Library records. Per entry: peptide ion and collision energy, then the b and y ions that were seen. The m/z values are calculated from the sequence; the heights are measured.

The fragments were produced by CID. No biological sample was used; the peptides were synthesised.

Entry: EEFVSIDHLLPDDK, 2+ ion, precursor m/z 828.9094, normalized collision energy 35
259.0925 (20) = b2
262.1397 (140) = y2
377.1667 (40) = y3
406.1609 (80) = b3
419.2269 (20) = y7++
474.2195 (860) = y4
479.2193 (20) = b8++
505.2293 (40) = b4
533.2824 (20) = y9++
576.7984 (110) = y10++
587.3035 (250) = y5
592.2613 (40) = b5
626.3326 (130) = y11++
640.8297 (40) = b11++
698.3432 (100) = b12++
699.8668 (240) = y12++
700.3876 (230) = y6
705.3454 (90) = b6
755.8566 (100) = b13++
764.3881 (150) = y13++
820.3723 (510) = b7
837.4465 (90) = y7
952.4734 (300) = y8
957.4312 (120) = b8
1065.5575 (170) = y9
1070.5153 (280) = b9
1152.5895 (450) = y10
1183.5994 (1000) = b10
1251.6580 (90) = y11
1280.6521 (20) = b11
1395.6791 (200) = b12
1398.7263 (40) = y12
1510.7061 (90) = b13
1527.7689 (10) = y13

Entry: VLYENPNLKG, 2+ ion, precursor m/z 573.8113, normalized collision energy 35
204.1343 (80) = y2
213.1598 (240) = b2
264.6606 (20) = y5++
317.2183 (10) = y3
376.2231 (90) = b3
431.2613 (30) = y4
467.7351 (390) = y8++
505.2657 (170) = b4
524.2771 (120) = y9++
528.3140 (280) = y5
536.2953 (70) = b9++
619.3086 (130) = b5
642.3569 (300) = y6
771.3995 (260) = y7
830.4043 (20) = b7
934.4629 (1000) = y8
943.4883 (220) = b8
1047.5470 (30) = y9

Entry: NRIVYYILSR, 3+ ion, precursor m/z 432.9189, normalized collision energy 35
136.0793 (70) = b2++
175.1190 (60) = y1
188.1212 (20) = y3++
242.1555 (30) = b4++
244.6632 (400) = y4++
262.1510 (370) = y2
323.6872 (150) = b5++
326.1949 (330) = y5++
375.2350 (1000) = y3
384.2354 (60) = b3
405.2189 (950) = b6++
407.7265 (130) = y6++
457.2607 (10) = y7++
461.7609 (920) = b7++
483.3038 (180) = b4
488.3191 (470) = y4
513.8027 (20) = y8++
518.3029 (630) = b8++
561.8190 (150) = b9++
591.8533 (20) = y9++
646.3671 (300) = b5
651.3824 (170) = y5
809.4304 (310) = b6
814.4457 (30) = y6
922.5145 (70) = b7

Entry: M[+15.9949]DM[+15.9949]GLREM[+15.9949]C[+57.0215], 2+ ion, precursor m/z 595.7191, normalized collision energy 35
179.0485 (170) = y1
263.0696 (180) = b2
326.0839 (200) = y2
391.1702 (10) = y6++
410.1050 (220) = b3
433.1808 (100) = b7++
455.1265 (150) = y3
464.6879 (150) = y7++
467.1265 (70) = b4
506.6985 (500) = b8++
522.2014 (80) = y8++
580.2106 (420) = b5
611.2276 (1000) = y4
724.3116 (110) = y5
736.3116 (380) = b6
781.3331 (520) = y6
865.3542 (320) = b7
928.3685 (270) = y7
1012.3896 (470) = b8
1043.3955 (30) = y8

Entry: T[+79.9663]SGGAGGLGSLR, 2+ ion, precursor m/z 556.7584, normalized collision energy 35
175.1190 (30) = y1
269.0533 (100) = b2
288.2030 (110) = y2
326.0748 (30) = b3
375.2350 (390) = y3
383.0963 (70) = b4
394.2247 (50) = y9++
422.7354 (190) = y10++
432.2565 (600) = y4
454.1334 (270) = b5
466.2514 (60) = y11++
511.1548 (60) = b6
545.3406 (380) = y5
568.1763 (20) = b7
602.3621 (870) = y6
659.3835 (1000) = y7
681.2604 (90) = b8
730.4206 (200) = y8
738.2818 (40) = b9
787.4421 (250) = y9
825.3138 (30) = b10
844.4636 (170) = y10
931.4955 (30) = y11
938.3979 (40) = b11

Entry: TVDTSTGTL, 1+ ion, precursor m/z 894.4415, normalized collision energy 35
316.1503 (37) = b3
391.2187 (37) = y4
417.1980 (37) = b4
478.2508 (111) = y5
504.2300 (111) = b5
579.2985 (167) = y6
605.2777 (130) = b6
662.2991 (315) = b7
694.3254 (352) = y7
763.3469 (1000) = b8

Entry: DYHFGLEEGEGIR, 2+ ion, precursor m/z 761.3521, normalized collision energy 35
288.2030 (10) = y2
345.2245 (80) = y3
416.1565 (330) = b3
474.2671 (20) = y4
531.2885 (150) = y5
553.7775 (30) = y10++
563.2249 (140) = b4
589.2435 (10) = b10++
620.2463 (80) = b5
622.3069 (1000) = y11++
660.3311 (160) = y6
674.2962 (10) = b12++
703.8386 (470) = y12++
733.3304 (170) = b6
789.3737 (240) = y7
862.3730 (90) = b7
902.4578 (150) = y8
959.4792 (860) = y9
991.4156 (80) = b8
1048.4370 (20) = b9
1106.5476 (720) = y10
1177.4796 (50) = b10
1234.5011 (10) = b11
1243.6066 (20) = y11
1347.5852 (50) = b12

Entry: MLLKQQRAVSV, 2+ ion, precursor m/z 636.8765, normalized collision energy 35
205.1183 (20) = y2
245.1318 (210) = b2
266.1661 (10) = y5++
304.1867 (30) = y3
330.1954 (30) = y6++
358.2159 (150) = b3
375.2238 (20) = y4
394.2247 (40) = y7++
449.7682 (160) = b7++
458.2722 (230) = y8++
485.2867 (70) = b8++
486.3109 (150) = b4
514.8142 (580) = y9++
531.3250 (150) = y5
534.8210 (830) = b9++
571.3562 (130) = y10++
578.3370 (1000) = b10++
614.3694 (500) = b5
659.3835 (290) = y6
742.4280 (50) = b6
787.4421 (720) = y7
898.5291 (90) = b7
915.5370 (270) = y8
969.5662 (50) = b8
1028.6211 (200) = y9
1068.6346 (100) = b9

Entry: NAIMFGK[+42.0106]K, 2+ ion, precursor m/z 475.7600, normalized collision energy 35
147.1128 (30) = y1
186.0873 (160) = b2
299.1714 (620) = b3
317.2183 (30) = y2
326.6780 (10) = y5++
374.2398 (130) = y3
383.2200 (80) = y6++
418.7386 (50) = y7++
430.2119 (130) = b4
521.3082 (250) = y4
577.2803 (70) = b5
634.3018 (20) = b6
652.3487 (1000) = y5
765.4327 (730) = y6
804.4073 (100) = b7

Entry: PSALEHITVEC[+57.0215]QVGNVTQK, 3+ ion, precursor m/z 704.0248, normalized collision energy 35
238.1474 (10) = y4++
275.1714 (50) = y2
318.1610 (30) = b6++
374.7030 (20) = b7++
376.2191 (210) = y3
425.2269 (40) = b8++
437.2431 (30) = y8++
474.7611 (20) = b9++
475.2875 (80) = y4
498.2558 (50) = b5
517.2584 (80) = y9++
539.2824 (150) = b10++
581.7797 (40) = y10++
589.3304 (120) = y5
619.2977 (210) = b11++
631.3139 (50) = y11++
635.3148 (80) = b6
646.3519 (1000) = y6
681.8377 (130) = y12++
683.3270 (420) = b12++
732.8612 (460) = b13++
738.3798 (40) = y13++
745.4203 (360) = y7
748.3988 (130) = b7
761.3719 (50) = b14++
806.9092 (50) = y14++
818.3934 (120) = b15++
849.4465 (100) = b8
867.9276 (380) = b16++
871.4305 (10) = y15++
873.4789 (170) = y8
918.4515 (110) = b17++
948.5149 (160) = b9
963.4911 (110) = y17++
982.4807 (180) = b18++
1007.0071 (110) = y18++
1033.5095 (110) = y9
1077.5575 (150) = b10
1162.5521 (80) = y10
1237.5881 (40) = b11
1261.6205 (30) = y11
1362.6682 (20) = y12
1365.6467 (10) = b12

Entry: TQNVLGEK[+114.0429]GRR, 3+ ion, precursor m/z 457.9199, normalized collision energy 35
194.6244 (40) = y3++
230.1135 (120) = b2
315.6934 (30) = y4++
344.1565 (20) = b3
408.7254 (70) = y6++
443.2249 (30) = b4
465.2674 (170) = y7++
514.8016 (180) = y8++
571.8231 (1000) = y9++
635.8524 (40) = y10++

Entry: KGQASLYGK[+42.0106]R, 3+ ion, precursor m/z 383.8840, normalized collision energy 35
173.1159 (20) = y2++
175.1190 (40) = y1
201.6266 (100) = y3++
236.6293 (90) = b5++
283.1583 (860) = y4++
293.1714 (90) = b6++
339.7003 (180) = y5++
345.2245 (50) = y2
374.7030 (540) = b7++
402.2459 (1000) = y3
403.2138 (150) = b8++
418.7349 (10) = y7++
472.2514 (230) = b5
488.2665 (30) = b9++
511.2749 (20) = y9++
565.3093 (640) = y4
585.3355 (710) = b6
678.3933 (50) = y5
748.3988 (40) = b7